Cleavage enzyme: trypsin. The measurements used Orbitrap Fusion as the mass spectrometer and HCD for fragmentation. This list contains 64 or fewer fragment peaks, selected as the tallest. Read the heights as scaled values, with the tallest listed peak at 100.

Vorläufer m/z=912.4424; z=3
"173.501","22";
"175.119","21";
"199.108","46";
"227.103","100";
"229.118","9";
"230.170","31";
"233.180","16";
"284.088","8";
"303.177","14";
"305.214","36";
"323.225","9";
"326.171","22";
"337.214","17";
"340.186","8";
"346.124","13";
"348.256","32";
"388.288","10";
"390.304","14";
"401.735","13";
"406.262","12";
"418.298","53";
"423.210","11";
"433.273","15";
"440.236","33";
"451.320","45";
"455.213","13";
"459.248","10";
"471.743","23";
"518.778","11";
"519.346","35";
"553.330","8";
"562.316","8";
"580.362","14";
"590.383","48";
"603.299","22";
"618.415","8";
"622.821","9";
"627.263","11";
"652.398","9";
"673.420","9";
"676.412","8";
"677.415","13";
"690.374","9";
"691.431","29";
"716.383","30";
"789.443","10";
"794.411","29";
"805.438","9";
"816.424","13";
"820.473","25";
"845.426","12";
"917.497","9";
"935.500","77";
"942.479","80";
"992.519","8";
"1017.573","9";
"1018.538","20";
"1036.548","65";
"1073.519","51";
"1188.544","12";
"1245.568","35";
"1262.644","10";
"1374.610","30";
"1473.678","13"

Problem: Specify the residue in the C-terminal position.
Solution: Arginine, R.

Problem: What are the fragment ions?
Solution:
  175.119 y(1)
  303.177 y(2)
  440.236 y(3)
  603.299 y(4)
  716.383 y(5)
  845.426 y(6)
  942.479 y(7)
  471.743 y(7)^2
  1073.519 y(8)
  1188.544 y(9)
  1245.568 y(10)
  1374.610 y(11)
  1473.678 y(12)
  418.298 b(1)
  519.346 b(2)
  590.383 b(3)
  691.431 b(4)
  820.473 b(5)
  935.500 b(6)
  1036.548 b(7)
  1262.644 b(9)
  673.420 b(4)-H2O
  917.497 b(6)-H2O
  1018.538 b(7)-H2O
  390.304 a(1)
  199.108 int. TP
  227.103 int. PE
  229.118 int. EV
  326.171 int. PEV
  340.186 int. PEL
  346.124 int. TED
  455.213 int. PEVE
  627.263 int. PEVEGD
  305.214 whole tag

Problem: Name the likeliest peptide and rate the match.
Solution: [TMTpro]-ITATEDTPEVEGDMPELYHQR (high, 99%)

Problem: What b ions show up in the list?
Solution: b1, b2, b3, b4, b5, b6, b7 and b9.

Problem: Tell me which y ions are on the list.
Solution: y1, y2, y3, y4, y5, y6, y7, y8, y9, y10, y11 and y12.

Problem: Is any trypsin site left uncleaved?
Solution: Missed sites: 0.